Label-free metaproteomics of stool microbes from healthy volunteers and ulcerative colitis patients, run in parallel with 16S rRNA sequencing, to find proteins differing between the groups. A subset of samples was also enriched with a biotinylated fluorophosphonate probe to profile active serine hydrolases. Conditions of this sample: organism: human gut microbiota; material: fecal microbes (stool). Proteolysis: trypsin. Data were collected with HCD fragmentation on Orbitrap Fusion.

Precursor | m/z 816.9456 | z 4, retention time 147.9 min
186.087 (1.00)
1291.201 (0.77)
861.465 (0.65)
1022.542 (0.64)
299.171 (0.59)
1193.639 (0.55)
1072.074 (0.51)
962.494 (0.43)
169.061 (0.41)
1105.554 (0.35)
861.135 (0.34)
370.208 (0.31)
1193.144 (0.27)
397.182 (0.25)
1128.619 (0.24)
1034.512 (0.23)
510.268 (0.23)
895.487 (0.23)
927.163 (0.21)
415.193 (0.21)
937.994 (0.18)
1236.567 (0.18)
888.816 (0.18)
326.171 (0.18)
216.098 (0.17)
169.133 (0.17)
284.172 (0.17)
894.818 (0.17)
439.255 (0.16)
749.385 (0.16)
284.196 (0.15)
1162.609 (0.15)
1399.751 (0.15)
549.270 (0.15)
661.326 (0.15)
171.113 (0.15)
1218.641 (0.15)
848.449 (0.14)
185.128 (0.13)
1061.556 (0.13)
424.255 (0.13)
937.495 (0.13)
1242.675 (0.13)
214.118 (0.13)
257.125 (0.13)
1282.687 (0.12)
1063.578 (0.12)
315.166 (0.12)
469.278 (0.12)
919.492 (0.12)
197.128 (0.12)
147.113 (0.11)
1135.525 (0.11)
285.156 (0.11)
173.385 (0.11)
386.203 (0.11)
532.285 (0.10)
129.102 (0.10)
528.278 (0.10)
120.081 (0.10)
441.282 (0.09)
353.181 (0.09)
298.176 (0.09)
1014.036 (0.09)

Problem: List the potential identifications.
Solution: GQLAVNTPVEIVGIRPTQQTTVTSIETFHK (99%)

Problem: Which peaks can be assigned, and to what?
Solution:
120.081  imm(F)
129.102  y1-18
147.113  y1
169.061  b2-17
169.133  int(PV-28)
171.113  int(AV)
185.128  int(LA)
186.087  b2
197.128  int(PV)
214.118  int(VN)
216.098  int(NT)
257.125  int(QQ)
284.172  y2
284.196  int(LAV)
285.156  int(AVN)
298.176  int(TPV)
299.171  b3
315.166  int(VNT)
326.171  int(PVE)
353.181  b4-17
370.208  b4
386.203  int(AVNT)
439.255  int(PVEI)
441.282  a5
469.278  b5
532.285  y4
661.326  y5
861.135  y23^3+
861.465  y23^3+ iso1
894.818  y24^3+
937.495  y16^2+
937.994  y16^2+ iso1
962.494  y8
1014.036  y18-17^2+
1022.542  y18^2+
1061.556  y9
1072.074  y19^2+
1128.619  y20^2+
1162.609  y10
1193.144  y21^2+
1193.639  y21^2+ iso1
1242.675  y22^2+
1282.687  y23-17^2+
1291.201  y23^2+